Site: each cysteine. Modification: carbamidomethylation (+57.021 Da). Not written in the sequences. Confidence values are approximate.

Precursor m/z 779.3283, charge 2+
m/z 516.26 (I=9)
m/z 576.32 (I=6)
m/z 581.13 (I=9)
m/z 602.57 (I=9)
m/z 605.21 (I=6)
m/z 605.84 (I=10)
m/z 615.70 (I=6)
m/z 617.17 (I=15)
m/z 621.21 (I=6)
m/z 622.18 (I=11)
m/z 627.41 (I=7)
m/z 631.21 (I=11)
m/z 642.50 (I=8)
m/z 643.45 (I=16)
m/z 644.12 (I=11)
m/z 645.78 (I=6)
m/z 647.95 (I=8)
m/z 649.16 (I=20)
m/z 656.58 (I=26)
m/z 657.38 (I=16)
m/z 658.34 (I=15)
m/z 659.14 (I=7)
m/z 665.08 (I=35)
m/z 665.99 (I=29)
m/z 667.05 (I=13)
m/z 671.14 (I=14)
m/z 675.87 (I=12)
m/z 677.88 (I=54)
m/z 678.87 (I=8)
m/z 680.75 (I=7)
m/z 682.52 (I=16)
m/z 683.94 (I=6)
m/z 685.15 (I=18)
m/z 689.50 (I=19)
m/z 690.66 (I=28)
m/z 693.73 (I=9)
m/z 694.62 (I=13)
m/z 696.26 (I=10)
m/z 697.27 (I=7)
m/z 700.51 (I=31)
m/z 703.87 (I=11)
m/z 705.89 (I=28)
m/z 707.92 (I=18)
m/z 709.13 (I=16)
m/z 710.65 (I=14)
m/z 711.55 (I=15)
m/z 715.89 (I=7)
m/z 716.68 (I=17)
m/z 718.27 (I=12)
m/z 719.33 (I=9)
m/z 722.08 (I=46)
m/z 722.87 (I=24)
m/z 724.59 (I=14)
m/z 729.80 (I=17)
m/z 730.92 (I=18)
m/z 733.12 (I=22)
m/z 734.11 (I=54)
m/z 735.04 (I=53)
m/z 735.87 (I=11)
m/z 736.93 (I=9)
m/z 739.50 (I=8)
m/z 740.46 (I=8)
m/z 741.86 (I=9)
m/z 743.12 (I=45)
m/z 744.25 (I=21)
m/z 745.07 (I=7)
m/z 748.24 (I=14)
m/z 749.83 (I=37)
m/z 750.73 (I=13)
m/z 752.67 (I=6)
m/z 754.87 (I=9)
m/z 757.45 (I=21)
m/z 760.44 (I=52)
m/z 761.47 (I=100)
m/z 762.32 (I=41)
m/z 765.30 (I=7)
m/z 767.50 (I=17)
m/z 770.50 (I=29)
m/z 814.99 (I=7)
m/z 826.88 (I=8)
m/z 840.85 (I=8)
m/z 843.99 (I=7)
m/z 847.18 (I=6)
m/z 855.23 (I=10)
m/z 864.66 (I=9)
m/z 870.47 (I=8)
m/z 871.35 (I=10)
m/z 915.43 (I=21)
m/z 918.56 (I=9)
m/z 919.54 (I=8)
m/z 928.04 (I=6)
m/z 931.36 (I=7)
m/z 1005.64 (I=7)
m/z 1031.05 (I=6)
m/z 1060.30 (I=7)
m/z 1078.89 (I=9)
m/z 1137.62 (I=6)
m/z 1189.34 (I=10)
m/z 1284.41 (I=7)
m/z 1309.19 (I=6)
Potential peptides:
1. SGVCTCAHGCVHGR, probability 90%
Chemical formula: C59H96N24O20S3 | Theoretical neutral mass: 1556.6395 Da | Precursor error: +1.6 ppm | Protein match: E3 ubiquitin-protein ligase RNFT1 (Rnft1, Q9DCN7) | Position in protein: 61-74 | Species: Mus musculus | Observed mass: 1556.642 Da
Ions assigned:
ion	m/z
y6	685.15
b6	665.08
b11	1189.34
b7-H2O	718.27
b8-H2O	855.23
prec-H2O 2+	770.50

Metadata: Species: Mus musculus. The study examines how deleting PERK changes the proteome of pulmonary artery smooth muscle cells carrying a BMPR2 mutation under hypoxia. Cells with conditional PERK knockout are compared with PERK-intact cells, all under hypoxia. Conditions of this sample: material: pulmonary artery smooth muscle cells; genotype: BMPR2 mutant, PERK conditional knockout; treatment: hypoxia. The proteins had been digested by trypsin. Spectra from Orbitrap Fusion ETD. MS2 resolution: low (0.5 m/z tolerance).